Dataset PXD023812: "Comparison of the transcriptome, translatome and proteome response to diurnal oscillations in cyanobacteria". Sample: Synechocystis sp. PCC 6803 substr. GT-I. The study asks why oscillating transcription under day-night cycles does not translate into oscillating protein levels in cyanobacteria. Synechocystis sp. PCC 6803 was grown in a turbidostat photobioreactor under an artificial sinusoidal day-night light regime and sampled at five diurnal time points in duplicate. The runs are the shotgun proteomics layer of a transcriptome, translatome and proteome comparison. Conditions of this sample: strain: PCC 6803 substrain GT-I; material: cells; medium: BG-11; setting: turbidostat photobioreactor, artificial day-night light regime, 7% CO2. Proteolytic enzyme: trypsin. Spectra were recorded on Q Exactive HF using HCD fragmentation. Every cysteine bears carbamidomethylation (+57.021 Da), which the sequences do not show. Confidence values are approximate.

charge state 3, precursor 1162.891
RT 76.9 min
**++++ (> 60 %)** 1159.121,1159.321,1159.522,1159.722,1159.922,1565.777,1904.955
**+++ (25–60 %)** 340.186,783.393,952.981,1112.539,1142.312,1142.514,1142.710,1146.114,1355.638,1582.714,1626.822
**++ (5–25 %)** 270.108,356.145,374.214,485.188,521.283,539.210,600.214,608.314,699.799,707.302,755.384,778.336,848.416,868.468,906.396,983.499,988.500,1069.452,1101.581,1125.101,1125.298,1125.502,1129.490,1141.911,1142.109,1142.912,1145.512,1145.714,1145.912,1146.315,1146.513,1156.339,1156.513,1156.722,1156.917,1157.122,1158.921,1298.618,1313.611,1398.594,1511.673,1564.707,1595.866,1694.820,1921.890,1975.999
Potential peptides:
#1 GPDPN[+0.9840]GPAAQYSNQLAPIEPLGWEDLFSFAQR	probable
Elemental formula: C158H228N40O50
Cleavages seen: 20 of 31
Protein: Oxygen-dependent coproporphyrinogen-III oxidase (hemF, P72848)
Protein positions: 211-242
Precursor neutral mass: 3485.651 Da
Order not fixed by the main ion series: G1-D3, P4-G6, P7-A8, S12-Q14, P17-I18, P20-L21, A30-R32
Matched peaks: y13 (1565.777), y16 (1904.955), b16 (1582.714), PIE internal (340.186), y11 (1355.638), y16^2 (952.981), y13^2 (783.393), y9 (1112.539), y5 (608.314), y14 (1694.820), y6 (755.384), y8 (983.499), y10 (1298.618), y7 (868.468), b9 (778.336), b10 (906.396), b14 (1398.594), y17^2 (988.500), b11 (1069.452), b3 (270.108), b8 (707.302), y3 (374.214), b15 (1511.673), b16-H2O (1564.707), y4 (521.283), y17 (1975.999), b6 (539.210), b19 (1921.890)